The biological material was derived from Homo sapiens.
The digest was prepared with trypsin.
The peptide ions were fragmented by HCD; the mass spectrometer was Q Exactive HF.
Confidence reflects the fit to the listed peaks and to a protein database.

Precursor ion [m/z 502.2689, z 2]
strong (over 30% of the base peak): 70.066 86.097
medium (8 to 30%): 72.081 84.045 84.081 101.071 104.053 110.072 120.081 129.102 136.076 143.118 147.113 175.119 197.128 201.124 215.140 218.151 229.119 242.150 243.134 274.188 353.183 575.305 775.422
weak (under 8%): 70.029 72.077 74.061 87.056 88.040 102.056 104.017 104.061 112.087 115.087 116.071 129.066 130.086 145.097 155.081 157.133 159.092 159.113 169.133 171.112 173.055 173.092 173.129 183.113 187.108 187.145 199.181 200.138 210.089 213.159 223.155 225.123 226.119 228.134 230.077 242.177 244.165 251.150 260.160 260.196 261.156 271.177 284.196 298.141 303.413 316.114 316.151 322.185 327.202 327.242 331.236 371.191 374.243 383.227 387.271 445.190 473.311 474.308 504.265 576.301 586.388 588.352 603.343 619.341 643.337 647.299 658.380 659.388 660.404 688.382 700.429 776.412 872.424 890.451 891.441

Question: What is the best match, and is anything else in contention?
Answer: LDSLADELK
ID confidence: 99%

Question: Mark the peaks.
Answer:
- 84.05: imm. E-H2O
- 84.08: imm. K-NH3
- 86.10: imm. L/I
- 88.04: imm. D
- 102.06: imm. E
- 129.10: y1-H2O
- 130.09: y1-NH3
- 147.11: y1
- 201.12: a2
- 229.12: b2
- 260.20: y2
- 298.14: b3-H2O
- 316.11: internal ADE
- 316.15: b3
- 504.27: y4
- 575.31: y5
- 688.38: y6
- 775.42: y7
- 890.45: y8

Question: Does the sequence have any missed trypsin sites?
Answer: None were missed.

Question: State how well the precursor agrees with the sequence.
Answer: By calculation the m/z is 502.2689, which means an error of -0.1 ppm.

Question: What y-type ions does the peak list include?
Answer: y1, y2, y4, y5, y6, y7 and y8.